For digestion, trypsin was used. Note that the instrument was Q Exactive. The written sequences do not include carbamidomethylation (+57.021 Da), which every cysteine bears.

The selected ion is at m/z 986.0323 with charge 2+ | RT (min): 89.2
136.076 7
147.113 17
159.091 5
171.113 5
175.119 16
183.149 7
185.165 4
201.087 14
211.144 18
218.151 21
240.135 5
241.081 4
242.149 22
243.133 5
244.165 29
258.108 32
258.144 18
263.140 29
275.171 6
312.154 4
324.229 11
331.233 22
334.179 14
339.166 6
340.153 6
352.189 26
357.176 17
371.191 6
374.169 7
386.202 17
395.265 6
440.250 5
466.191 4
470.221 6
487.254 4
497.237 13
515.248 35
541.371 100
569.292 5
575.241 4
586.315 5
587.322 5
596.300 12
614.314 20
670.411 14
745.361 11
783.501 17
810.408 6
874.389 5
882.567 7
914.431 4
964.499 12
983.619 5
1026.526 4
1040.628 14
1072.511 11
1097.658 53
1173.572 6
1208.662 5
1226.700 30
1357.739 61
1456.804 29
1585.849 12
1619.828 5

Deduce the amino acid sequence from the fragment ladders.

The precursor ion (m/z 986.0323, charge 2+) has a neutral mass of 1970.050 Da.

y fragments, read from the C-terminus, starting with one water and one proton (19.018):
y1 147.113: +128.095 = K
y2 218.151: +71.038 = A
y3 331.233: +113.082 = L/I
y5 541.371: +210.138 = a gap that could be L/I + P
y6 670.411: +129.040 = E
y7 783.501: +113.090 = L/I
y8 882.567: +99.066 = V
y9 983.619: +101.052 = T
y10 1040.628: +57.009 = G
y11 1097.658: +57.030 = G
y12 1226.700: +129.042 = E
y13 1357.739: +131.039 = M
y14 1456.804: +99.065 = V
y15 1585.849: +129.045 = E
Mass difference, last y ion to MH+: 385.21 = residues left unassigned

b ions: N-terminus first, starting mass one proton (1.007):
b? 258.144: +257.137 = a gap that could be E + K, or R + T
b? 386.202: +128.058 = Q
b? 515.248: +129.046 = E
b? 614.314: +99.066 = V
b? 745.361: +131.047 = M
b? 874.389: +129.028 = E

Putting the steps together: {257.137}QEVMEGGTVLE{210.138}LAK. This is not a full sequence. Any L could be I.

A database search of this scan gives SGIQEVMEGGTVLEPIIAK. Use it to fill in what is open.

Gap 257.137 -> SGI (257.138)
Gap 210.138 -> PI (210.137)
Total: 1970.039 Da calculated, 1970.050 Da from the precursor.

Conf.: near certain, 99%
Fragment matches:
ion	m/z
y1	147.113
y2	218.151
y3	331.233
y5	541.371
y6	670.411
y7	783.501
y8	882.567
y9	983.619
y10	1040.628
y11	1097.658
y12	1226.700
y13	1357.739
y14	1456.804
y15	1585.849
b3	258.144
b4	386.202
b5	515.248
b6	614.314
b7	745.361
b8	874.389
b3-H2O	240.135
b5-H2O	497.237
b6-H2O	596.300
a5	487.254
GI internal	171.113
PI-CO internal	183.149
PI internal	211.144
IQ internal	242.149
LE internal	243.133
QE internal	258.108
PII internal	324.229
QEV-H2O internal	339.166
QEV internal	357.176
IQE internal	371.191
PIIA internal	395.265